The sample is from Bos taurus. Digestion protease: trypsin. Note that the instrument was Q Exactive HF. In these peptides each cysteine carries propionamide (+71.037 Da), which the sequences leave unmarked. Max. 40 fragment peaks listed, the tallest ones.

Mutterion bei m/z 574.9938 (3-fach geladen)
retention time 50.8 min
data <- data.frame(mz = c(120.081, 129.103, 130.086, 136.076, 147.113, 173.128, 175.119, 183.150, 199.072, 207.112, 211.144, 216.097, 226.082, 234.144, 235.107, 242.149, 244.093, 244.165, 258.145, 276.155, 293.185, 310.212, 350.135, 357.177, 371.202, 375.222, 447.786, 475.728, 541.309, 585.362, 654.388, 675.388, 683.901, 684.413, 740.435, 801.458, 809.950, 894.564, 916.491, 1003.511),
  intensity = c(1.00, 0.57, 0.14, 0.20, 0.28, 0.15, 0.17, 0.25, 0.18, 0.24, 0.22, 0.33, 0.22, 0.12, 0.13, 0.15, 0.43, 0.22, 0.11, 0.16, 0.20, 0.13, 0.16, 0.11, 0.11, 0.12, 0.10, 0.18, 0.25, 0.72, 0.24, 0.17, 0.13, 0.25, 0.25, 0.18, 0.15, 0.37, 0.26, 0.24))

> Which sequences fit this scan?
NELQTDKPIVPLVEK
Match confidence: secure

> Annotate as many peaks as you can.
{"147.113": "y1", "276.155": "y2", "375.222": "y3", "585.362": "y5", "293.185": "y5 2+", "894.564": "y8", "447.786": "y8 2+", "683.901": "y12 2+", "740.435": "y13 2+", "244.093": "b2", "357.177": "b3", "129.103": "y1-H2O", "130.086": "y1-NH3", "258.145": "y2-H2O", "675.388": "y12-NH3 2+", "226.082": "b2-H2O", "216.097": "a2", "183.150": "int PI-CO", "211.144": "int PI", "242.149": "int LQ", "310.212": "int PIV"}
Probably mixed in: FSDFLGLHSK, charge 2, m/z 575.80; its peaks: y2 234.144, b2 235.107, b3 350.135, y3 371.202, y5 541.309, y7 801.458, y8 916.491